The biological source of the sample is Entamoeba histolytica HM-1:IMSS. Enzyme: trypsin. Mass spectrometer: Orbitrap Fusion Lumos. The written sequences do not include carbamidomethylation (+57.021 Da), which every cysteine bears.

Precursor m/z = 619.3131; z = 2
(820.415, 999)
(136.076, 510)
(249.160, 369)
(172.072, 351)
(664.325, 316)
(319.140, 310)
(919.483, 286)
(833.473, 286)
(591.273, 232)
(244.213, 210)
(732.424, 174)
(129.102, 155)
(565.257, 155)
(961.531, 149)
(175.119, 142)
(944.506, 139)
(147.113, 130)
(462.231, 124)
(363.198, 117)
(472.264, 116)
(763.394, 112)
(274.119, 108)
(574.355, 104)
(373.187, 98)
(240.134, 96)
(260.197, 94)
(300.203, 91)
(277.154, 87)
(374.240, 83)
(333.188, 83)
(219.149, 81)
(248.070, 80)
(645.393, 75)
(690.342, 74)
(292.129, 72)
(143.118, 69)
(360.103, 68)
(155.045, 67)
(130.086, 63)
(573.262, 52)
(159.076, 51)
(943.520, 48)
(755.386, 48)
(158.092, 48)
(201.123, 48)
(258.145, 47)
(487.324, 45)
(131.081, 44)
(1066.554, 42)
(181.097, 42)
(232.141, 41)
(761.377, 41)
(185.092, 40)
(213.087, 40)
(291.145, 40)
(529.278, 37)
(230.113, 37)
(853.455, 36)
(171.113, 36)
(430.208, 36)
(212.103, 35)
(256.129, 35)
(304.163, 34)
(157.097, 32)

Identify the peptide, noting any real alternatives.
GNFVGVVSDSTR (0.99)

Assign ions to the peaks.
155.045 b2-NH3, 158.092 y1-NH3, 172.072 b2, 175.119 y1, 291.145 a3, 304.163 internal-FVG, 319.140 b3, 363.198 y3, 565.257 y5, 664.325 y6, 763.394 y7, 820.415 y8, 919.483 y9, 1066.554 y10
Apparently also in the isolation window: LYQTSASLNLK, charge 2, m/z 619.34; its peaks: 147.113 y1, 260.197 y2, 277.154 b2, 374.240 y3, 487.324 y4, 574.355 y5, 645.393 y6, 732.424 y7, 833.473 y8, 961.531 y9